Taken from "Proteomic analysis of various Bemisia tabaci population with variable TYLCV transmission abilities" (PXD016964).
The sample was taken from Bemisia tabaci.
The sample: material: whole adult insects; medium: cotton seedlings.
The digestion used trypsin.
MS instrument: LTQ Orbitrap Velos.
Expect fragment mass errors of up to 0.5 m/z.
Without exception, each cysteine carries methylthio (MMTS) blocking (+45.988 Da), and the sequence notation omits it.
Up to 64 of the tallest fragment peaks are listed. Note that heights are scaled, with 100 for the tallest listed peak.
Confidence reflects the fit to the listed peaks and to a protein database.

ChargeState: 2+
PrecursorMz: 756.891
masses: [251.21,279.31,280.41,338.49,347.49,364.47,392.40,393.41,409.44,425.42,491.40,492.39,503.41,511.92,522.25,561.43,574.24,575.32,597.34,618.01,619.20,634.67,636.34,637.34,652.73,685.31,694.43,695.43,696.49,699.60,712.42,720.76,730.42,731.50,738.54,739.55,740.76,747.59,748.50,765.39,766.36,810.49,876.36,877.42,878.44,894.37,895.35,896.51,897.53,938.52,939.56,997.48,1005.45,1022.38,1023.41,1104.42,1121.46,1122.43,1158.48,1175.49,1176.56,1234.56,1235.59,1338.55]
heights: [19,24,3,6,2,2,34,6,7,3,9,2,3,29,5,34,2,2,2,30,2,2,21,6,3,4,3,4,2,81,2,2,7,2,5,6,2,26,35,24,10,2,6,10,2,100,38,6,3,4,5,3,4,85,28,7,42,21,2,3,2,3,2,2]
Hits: {"DYIVKEENLAYR": "almost certain"}
Mods: none
Chemical formula: C68H105N17O22
Calculated monoisotopic mass: 1511.7620 Da
Share of listed intensity explained: 81%
Measured neutral mass: 1511.767 Da
Assigned peaks:
522.25 → y4
636.34 → y5
765.39 → y6
894.37 → y7
1022.38 → y8
511.92 → y8²⁺
1121.46 → y9
561.43 → y9²⁺
1234.56 → y10
618.01 → y10²⁺
699.60 → y11²⁺
279.31 → b2
392.40 → b3
491.40 → b4
877.42 → b7
1175.49 → b10
1338.55 → b11
876.36 → y7-H2O
1005.45 → y8-NH3
730.42 → b6-H2O
1158.48 → b10-NH3
251.21 → a2
393.41 → b3 iso1
492.39 → b4 iso1
637.34 → y5 iso1
766.36 → y6 iso1
878.44 → b7 iso1
895.35 → y7 iso1
1023.41 → y8 iso1
1122.43 → y9 iso1
1176.56 → b10 iso1
1235.59 → y10 iso1